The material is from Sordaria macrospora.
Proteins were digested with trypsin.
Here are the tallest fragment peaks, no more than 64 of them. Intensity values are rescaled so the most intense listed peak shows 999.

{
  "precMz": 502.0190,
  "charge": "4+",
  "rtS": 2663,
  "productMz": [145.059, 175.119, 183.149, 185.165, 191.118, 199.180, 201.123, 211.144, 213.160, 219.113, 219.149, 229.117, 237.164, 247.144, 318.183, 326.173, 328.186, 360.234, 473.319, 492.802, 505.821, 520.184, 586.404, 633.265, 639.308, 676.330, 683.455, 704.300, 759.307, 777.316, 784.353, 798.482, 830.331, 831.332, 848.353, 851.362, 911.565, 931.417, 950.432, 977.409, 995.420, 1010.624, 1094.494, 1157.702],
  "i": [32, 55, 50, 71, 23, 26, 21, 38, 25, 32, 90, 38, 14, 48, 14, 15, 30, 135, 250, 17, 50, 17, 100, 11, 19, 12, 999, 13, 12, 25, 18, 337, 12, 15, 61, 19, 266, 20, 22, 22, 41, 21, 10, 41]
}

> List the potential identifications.
#1 GSNNM(ox)KEAFVIDPLIGKR (confidence 99%)

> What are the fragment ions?
145.059 b2
175.119 y1
183.149 int PL-CO
185.165 int VI-CO
191.118 int AF-CO
201.123 int ID-CO
211.144 int PL
213.160 int VI
219.113 int AF
219.149 int FV-CO
229.117 int ID
237.164 y4^2
247.144 int FV
318.183 int AFV
326.173 int IDP
328.186 int VID
360.234 y3
473.319 y4
505.821 y9^2
520.184 b5
586.404 y5
683.455 y6
759.307 b7-H2O
777.316 b7
784.353 b8-CH4SO
798.482 y7
830.331 b8-H2O
831.332 b8-NH3
848.353 b8
911.565 y8
977.409 b9-H2O
995.420 b9
1010.624 y9
1094.494 b10
1157.702 y10

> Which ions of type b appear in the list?
b2, b5, b7, b8, b9 and b10.

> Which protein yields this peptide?
T-complex protein 1 subunit epsilon (SMACR_06155, A0A8S8ZFU0), residues 504 to 521.

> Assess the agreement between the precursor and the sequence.
Calc. m/z 502.0188, error +0.3 ppm.